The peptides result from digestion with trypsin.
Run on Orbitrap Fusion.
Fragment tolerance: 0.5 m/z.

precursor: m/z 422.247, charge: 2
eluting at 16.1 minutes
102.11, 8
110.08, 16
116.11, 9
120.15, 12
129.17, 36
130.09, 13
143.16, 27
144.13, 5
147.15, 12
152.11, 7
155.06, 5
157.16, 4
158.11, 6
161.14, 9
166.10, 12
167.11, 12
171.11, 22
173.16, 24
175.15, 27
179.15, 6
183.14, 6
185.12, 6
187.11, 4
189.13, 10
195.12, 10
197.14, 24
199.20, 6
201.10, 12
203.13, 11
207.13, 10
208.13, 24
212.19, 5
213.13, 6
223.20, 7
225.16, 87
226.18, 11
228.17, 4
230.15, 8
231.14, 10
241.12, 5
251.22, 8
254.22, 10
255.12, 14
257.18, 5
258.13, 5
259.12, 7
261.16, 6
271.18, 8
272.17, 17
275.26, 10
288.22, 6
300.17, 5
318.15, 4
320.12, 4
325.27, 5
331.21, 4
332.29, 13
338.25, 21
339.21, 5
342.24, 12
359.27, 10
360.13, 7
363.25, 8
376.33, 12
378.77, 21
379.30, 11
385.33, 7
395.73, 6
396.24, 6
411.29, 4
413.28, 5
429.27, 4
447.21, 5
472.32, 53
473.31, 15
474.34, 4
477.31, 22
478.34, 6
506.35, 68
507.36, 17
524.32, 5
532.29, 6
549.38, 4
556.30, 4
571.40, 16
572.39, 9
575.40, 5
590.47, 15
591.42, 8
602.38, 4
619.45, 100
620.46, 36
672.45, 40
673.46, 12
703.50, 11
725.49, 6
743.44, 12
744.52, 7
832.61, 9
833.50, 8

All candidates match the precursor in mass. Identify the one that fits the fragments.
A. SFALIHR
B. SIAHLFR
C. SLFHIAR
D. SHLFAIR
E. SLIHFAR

D, SHLFAIR. b and y ions that find a matching peak: 3 for A, 6 for B, 5 for C, 9 for D and 5 for E.

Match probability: 99%
Fragment assignments: Imm-H (110.08) | Imm-F (120.15) | y(1)-18 (157.16) | y(1)-17 (158.11) | y(1) (175.15) | a(2) (197.14) | b(2)-18 (207.13) | b(2) (225.16) | y(2)-17 (271.18) | y(2) (288.22) | b(3) (338.25) | y(3)-17 (342.24) | y(3) (359.27) | y(6)^2 (378.77) | y(4) (506.35) | y(4) iso1 (507.36) | b(5) (556.30) | y(5)-17 (602.38) | y(5) (619.45) | y(5) iso1 (620.46)